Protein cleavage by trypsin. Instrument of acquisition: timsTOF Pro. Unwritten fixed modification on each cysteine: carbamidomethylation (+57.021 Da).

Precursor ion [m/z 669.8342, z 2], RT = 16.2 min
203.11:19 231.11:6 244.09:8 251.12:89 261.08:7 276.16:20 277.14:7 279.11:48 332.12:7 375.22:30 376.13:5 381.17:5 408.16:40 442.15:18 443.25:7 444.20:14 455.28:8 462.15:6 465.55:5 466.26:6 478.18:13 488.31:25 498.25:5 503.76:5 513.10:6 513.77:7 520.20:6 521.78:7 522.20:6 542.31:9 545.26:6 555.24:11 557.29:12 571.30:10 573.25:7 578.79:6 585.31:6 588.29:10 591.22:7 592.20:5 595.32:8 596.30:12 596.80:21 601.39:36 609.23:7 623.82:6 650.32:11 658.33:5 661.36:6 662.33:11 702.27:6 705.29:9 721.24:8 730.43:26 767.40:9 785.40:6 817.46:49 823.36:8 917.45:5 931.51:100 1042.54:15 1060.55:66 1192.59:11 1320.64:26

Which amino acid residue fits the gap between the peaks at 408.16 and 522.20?
Between the peaks lies a gap of 114.04, matching asparagine (N), for which the residue mass is 114.04.

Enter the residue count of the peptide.
Peptide length = 11 residues.

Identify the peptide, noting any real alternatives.
FMENSELLVEK (99%)

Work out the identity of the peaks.
y2 +EK (276.16) | y3 +V (375.22) | y4 +L (488.31) | y5 +L (601.39) | y6 +E (730.43) | y7 +S (817.46) | y8 +N (931.51) | y8 2+ (466.26) | y9 +E (1060.55) | y10 2+ +M (596.30) | b2 +FM (279.11) | b3 +E (408.16) | b4 +N (522.20) | b5 +S (609.23) | y9-H2O (1042.54) | b5-H2O (591.22) | b5-NH3 (592.20) | b6-NH3 (721.24) | a2 (251.12) | internal EN (244.09) | internal SELL (443.25) | internal NSEL (444.20)